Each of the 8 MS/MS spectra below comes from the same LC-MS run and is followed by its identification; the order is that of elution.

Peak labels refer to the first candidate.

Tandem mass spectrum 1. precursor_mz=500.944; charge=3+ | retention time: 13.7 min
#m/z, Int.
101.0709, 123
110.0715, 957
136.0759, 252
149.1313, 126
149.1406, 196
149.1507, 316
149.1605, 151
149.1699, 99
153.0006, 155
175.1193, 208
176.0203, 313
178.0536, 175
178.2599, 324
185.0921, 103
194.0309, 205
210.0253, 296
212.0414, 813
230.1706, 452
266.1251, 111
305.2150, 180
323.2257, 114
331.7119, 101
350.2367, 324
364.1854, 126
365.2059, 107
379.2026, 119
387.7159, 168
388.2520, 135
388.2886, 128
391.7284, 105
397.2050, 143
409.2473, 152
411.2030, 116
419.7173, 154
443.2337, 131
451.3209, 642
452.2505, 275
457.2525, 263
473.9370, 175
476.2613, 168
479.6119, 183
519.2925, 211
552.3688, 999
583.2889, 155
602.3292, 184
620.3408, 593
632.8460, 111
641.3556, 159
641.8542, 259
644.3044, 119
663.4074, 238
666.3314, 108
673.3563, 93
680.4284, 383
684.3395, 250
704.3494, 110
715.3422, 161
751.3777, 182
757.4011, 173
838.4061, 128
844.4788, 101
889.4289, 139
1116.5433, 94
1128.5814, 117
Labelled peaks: 552.3688 y2 | 110.0715 immonium H | 451.3209 y1 | 620.3408 b3-CH4SO | 680.4284 y3 | 452.2505 b1 | 684.3395 b3 | 663.4074 y3-NH3 | 519.2925 b2-CH4SO | 479.6119 p-CH4SO^3 | 305.2150 intact tag | 757.4011 b4-CH4SO | 583.2889 b2 | 409.2473 y4^2 | 101.0709 immonium Q | 411.2030 b4^2 | 666.3314 b3-H2O | 331.7119 y3-H2O^2
Candidate: (tmtpro)-M(ox)MTHQTK(tmtpro), secure
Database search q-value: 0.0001; Order not fixed by the main ion series: none

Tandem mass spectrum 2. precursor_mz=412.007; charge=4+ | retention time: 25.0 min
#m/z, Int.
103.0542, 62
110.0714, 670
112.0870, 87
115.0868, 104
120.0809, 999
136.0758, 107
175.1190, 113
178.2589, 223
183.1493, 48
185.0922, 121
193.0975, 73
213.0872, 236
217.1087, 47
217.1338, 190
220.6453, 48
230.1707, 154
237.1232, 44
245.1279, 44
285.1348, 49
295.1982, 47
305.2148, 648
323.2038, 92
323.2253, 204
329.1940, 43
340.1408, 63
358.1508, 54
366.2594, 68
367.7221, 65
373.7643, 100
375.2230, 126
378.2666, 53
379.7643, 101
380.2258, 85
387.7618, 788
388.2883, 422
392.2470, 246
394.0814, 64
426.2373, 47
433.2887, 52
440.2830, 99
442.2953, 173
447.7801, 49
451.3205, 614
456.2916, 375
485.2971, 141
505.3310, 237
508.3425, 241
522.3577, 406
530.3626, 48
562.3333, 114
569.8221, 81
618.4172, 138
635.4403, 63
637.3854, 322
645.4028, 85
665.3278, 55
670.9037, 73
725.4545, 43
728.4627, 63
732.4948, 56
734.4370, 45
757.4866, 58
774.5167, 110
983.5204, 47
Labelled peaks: 387.7618 b4^2 | 110.0714 immonium H | 305.2148 intact tag | 451.3205 y1 | 522.3577 y2 | 456.2916 b5^2 | 637.3854 y3 | 392.2470 b1 | 505.3310 b2 | 213.0872 internal PD | 618.4172 b3 | 375.2230 b7^3 | 185.0922 internal PD-CO | 562.3333 b7^2 | 774.5167 b4 | 112.0870 immonium R-NH3 | 367.7221 y4^2 | 757.4866 b4-NH3 | 447.7801 b5-NH3^2 | 734.4370 y4
Candidate: (tmtpro)-SLLRHPDAK(tmtpro), secure
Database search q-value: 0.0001; Organism: Mus musculus; Order not fixed by the main ion series: none

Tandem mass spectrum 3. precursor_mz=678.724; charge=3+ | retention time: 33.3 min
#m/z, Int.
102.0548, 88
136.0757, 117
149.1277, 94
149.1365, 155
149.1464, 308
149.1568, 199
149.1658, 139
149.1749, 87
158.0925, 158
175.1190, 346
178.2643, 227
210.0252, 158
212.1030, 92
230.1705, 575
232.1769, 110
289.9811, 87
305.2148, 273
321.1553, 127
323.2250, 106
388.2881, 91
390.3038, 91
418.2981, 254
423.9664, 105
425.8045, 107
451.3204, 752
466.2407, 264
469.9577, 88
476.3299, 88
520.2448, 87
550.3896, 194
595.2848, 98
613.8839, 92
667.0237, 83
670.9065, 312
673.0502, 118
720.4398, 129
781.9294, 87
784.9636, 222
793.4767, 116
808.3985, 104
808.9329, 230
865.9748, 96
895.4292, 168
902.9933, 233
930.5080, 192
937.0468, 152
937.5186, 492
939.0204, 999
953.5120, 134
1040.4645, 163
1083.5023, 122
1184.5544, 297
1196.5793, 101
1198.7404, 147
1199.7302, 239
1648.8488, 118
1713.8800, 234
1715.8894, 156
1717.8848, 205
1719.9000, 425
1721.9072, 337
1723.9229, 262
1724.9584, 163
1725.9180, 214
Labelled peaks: 175.1190 y1 | 670.9065 b7^2 | 1184.5544 y10 | 305.2148 intact tag | 466.2407 y3 | 418.2981 b1 | 808.9329 y11^2 | 784.9636 b9^2 | 895.4292 y7 | 158.0925 y1-NH3 | 720.4398 b8^2 | 321.1553 y2-NH3 | 1083.5023 y9 | 673.0502 p-NH3^3 | 136.0757 immonium Y | 425.8045 b2^2 | 808.3985 y6 | 595.2848 y4 | 613.8839 b6^2 | 390.3038 a1 | 102.0548 immonium E | 476.3299 b3^2 | 520.2448 internal VEQY
Candidate: (tmtpro)-LK(tmtpro)TSTSNVEQYR, secure
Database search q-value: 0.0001; Organism: Mus musculus; Order not fixed by the main ion series: S4-T5, Q10-Y11

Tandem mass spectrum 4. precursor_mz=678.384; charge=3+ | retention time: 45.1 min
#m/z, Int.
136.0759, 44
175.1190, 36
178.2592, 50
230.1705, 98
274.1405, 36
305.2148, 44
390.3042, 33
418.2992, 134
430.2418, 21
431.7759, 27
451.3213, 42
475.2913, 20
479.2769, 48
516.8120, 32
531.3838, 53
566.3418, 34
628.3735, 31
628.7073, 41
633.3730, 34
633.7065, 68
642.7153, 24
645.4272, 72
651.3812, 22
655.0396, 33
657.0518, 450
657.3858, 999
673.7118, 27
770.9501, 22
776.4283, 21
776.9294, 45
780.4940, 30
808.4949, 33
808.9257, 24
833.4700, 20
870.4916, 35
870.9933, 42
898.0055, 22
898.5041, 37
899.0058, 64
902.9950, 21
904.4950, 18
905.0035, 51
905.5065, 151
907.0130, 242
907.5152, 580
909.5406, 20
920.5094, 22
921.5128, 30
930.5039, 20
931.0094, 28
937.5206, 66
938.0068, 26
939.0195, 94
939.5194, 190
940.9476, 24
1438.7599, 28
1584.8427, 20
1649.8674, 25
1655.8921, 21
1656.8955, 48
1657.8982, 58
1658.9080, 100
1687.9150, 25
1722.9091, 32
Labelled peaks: 657.3858 p-CH4SO^3 isotope | 657.0518 p-CH4SO^3 | 418.2992 b1 | 645.4272 b3 | 531.3838 b2 | 136.0759 immonium Y | 305.2148 intact tag | 274.1405 y3 | 808.4949 b4 | 390.3042 a1 | 780.4940 a4 | 1438.7599 y10-CH4SO | 431.7759 y5^2 | 920.5094 b5-NH3 | 430.2418 y4 | 475.2913 y6^2
Candidate: (tmtpro)-LINYEM(ox)SK(tmtpro)RPSA, probable
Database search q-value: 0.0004; Organism: Mus musculus; Order not fixed by the main ion series: E5-M6, P10-A12

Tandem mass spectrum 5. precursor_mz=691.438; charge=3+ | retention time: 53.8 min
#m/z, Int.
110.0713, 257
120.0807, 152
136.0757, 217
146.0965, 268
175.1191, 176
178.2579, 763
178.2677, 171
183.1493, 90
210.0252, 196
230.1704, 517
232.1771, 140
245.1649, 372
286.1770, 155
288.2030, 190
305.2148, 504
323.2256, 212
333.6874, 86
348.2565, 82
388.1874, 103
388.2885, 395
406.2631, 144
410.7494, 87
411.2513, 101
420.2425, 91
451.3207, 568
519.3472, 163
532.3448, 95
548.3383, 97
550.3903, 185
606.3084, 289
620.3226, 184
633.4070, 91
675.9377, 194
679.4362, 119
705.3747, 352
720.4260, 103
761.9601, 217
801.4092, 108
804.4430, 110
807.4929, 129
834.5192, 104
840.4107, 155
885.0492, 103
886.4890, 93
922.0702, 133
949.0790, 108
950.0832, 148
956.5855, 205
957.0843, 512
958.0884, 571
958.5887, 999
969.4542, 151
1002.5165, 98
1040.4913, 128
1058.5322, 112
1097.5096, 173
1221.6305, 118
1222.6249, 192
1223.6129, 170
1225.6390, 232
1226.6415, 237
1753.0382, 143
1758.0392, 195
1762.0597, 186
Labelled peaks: 451.3207 y1 | 305.2148 intact tag | 761.9601 b8^2 | 550.3903 y2 | 519.3472 b2 | 406.2631 b1 | 807.4929 y4 | 679.4362 y3 | 720.4260 b4 | 633.4070 b6^2
Candidate: (tmtpro)-TISNLK(tmtpro)QEVK(tmtpro), probable
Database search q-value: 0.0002; Organism: Mus musculus; Order not fixed by the main ion series: S3-N4, L5-K6

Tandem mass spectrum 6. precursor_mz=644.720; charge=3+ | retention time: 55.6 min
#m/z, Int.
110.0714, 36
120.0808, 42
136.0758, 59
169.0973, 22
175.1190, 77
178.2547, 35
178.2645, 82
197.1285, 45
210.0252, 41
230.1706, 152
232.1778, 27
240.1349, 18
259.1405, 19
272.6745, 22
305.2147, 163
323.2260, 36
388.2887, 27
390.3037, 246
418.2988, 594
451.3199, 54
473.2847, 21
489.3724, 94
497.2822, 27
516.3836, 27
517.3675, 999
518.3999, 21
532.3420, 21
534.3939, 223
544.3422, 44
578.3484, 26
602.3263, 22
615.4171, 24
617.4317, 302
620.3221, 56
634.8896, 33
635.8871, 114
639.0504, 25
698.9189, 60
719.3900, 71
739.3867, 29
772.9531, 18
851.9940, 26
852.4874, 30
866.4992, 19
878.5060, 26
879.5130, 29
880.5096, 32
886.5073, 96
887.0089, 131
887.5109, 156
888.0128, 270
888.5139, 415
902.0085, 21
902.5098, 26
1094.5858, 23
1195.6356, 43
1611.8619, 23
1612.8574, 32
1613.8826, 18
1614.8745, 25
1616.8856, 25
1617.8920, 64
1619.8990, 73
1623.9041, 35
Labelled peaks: 305.2147 intact tag | 175.1190 y1 | 698.9189 b7^2 | 1195.6356 y10 | 120.0808 immonium F | 634.8896 b6^2 | 879.5130 b10^2 | 578.3484 b5^2 | 878.5060 y7 | 1094.5858 y9 | 259.1405 y2-NH3
Candidate: (tmtpro)-K(tmtpro)TSETIQFLTR, probable
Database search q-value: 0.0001; Organism: Mus musculus; Order not fixed by the main ion series: S3-E4, F8-T10

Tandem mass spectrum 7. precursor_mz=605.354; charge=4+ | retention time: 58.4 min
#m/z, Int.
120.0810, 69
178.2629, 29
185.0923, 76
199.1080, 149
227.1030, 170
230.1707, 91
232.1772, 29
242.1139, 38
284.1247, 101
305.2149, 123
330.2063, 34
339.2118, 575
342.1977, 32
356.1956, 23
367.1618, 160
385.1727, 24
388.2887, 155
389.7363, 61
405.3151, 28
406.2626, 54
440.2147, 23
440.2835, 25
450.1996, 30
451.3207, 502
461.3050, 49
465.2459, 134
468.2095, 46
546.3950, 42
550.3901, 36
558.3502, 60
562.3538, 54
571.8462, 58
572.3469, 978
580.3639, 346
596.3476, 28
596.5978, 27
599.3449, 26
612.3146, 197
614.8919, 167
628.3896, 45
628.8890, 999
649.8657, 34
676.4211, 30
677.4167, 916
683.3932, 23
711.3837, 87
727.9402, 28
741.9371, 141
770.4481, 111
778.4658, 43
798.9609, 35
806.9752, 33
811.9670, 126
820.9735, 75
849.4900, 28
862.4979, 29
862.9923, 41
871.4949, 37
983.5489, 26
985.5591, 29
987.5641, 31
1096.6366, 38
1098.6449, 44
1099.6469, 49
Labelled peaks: 628.8890 b5^2 | 572.3469 b4^2 | 677.4167 y3 | 339.2118 y3^2 | 451.3207 y1 | 580.3639 y2 | 612.3146 b2 | 227.1030 internal PE | 199.1080 internal TP | 741.9371 b7^2 | 465.2459 b1 | 811.9670 b9-H2O^2 | 305.2149 intact tag | 770.4481 b8^2 | 284.1247 internal PEG | 711.3837 b3 | 820.9735 b9^2 | 120.0810 immonium F | 389.7363 y4^2 | 562.3538 y2-H2O | 778.4658 y4 | 546.3950 internal K(tmtpro)L | 871.4949 b10^2 | 330.2063 y3-H2O^2 | 385.1727 internal PEGT | 683.3932 a3
Candidate: (tmtpro)-C(cam)FVK(tmtpro)LPEGTTPEK(tmtpro), secure
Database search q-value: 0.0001; Organism: Mus musculus; Order not fixed by the main ion series: P6-E7

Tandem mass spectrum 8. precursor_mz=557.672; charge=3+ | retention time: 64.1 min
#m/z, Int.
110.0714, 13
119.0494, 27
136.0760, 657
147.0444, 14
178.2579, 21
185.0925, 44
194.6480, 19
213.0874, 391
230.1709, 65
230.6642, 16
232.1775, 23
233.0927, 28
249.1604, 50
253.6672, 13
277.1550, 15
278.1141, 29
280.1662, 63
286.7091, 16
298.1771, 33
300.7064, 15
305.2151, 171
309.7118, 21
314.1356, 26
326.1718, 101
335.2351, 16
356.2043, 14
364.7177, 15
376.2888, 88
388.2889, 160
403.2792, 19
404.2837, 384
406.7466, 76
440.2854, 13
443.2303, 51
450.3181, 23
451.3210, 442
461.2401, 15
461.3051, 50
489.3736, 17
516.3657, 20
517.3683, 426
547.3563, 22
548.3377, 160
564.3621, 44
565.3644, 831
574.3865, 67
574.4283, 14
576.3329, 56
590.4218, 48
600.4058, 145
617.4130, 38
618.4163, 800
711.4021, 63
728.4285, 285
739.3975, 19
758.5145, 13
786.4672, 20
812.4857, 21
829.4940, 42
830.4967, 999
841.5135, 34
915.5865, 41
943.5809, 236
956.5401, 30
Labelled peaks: 830.4967 b5 | 565.3644 y2 | 618.4163 b3 | 136.0760 immonium Y | 451.3210 y1 | 517.3683 b2 | 213.0874 internal PD | 404.2837 b1 | 728.4285 y3 | 943.5809 b6 | 305.2151 intact tag | 548.3377 y2-NH3 | 600.4058 b3-H2O | 326.1718 internal PDL | 376.2888 a1 | 711.4021 y3-NH3 | 249.1604 internal LY-CO | 590.4218 a3 | 185.0925 internal PD-CO | 915.5865 a6 | 841.5135 y4 | 956.5401 y5 | 278.1141 internal YN | 314.1356 internal TPD | 547.3563 y2-H2O | 812.4857 b5-H2O | 489.3736 a2 | 277.1550 internal LY | 364.7177 y3^2 | 356.2043 y3-NH3^2
Candidate: (tmtpro)-VLTPDLYNK(tmtpro), secure
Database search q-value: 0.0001; Organism: Mus musculus; Order not fixed by the main ion series: none

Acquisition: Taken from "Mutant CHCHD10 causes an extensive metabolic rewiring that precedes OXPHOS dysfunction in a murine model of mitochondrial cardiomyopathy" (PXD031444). The sample was taken from Mus musculus. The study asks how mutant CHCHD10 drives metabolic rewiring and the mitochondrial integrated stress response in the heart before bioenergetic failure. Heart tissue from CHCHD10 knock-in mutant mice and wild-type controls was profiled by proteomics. Conditions of this sample: material: heart. Cleavage enzyme: trypsin. For these measurements the instrument was Orbitrap Fusion Lumos and fragmentation was done by HCD.